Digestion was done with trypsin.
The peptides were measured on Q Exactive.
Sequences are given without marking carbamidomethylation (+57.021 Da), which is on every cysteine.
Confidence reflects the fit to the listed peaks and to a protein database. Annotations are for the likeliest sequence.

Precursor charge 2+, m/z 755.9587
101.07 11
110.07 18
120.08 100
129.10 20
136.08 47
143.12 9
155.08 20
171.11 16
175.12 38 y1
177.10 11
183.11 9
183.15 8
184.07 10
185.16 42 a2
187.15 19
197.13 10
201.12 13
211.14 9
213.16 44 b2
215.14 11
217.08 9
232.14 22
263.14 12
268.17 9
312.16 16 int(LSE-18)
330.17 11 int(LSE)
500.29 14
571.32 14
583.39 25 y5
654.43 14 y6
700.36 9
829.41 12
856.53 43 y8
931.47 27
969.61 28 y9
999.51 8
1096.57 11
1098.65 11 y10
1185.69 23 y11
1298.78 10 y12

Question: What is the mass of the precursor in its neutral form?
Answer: Evaluating 2 × (m/z − 1.00728) gives 1509.903 Da.

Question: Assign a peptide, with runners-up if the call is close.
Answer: LVLSELTTAPIVVR - highly likely, 90%

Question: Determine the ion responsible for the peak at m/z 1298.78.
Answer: Ion y12 is the peak at m/z 1298.78: the last 12 residues (LSELTTAPIVVR), charge 1+.